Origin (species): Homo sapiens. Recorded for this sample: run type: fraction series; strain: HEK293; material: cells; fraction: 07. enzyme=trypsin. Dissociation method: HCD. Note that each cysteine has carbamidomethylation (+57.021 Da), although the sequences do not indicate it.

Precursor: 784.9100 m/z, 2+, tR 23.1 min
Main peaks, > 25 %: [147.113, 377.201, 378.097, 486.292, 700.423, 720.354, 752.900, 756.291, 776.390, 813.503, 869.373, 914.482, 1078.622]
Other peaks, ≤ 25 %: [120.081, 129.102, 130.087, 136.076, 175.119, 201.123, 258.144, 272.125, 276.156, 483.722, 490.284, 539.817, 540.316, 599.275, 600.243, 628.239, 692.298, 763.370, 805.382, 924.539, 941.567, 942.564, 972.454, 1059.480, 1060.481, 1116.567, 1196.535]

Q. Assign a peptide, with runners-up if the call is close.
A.
1. DDM[+15.9949]IHQLPLLTEK, probability 0.90

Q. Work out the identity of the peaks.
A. 147.113 [y1], 276.156 [y2], 377.201 [y3], 490.284 [y4], 700.423 [y6], 813.503 [y7], 941.567 [y8], 1078.622 [y9], 539.817 [y9++], 378.097 [b3], 628.239 [b5], 756.291 [b6], 869.373 [b7], 483.722 [b8++], 129.102 [y1-H2O], 130.087 [y1-NH3], 258.144 [y2-H2O], 924.539 [y8-NH3], 692.298 [b6-CH4SO], 805.382 [b7-CH4SO], 600.243 [a5], 752.900 [precursor-CH4SO++], 776.390 [precursor-NH3++], 540.316 [y9++ isotope], 942.564 [y8 isotope]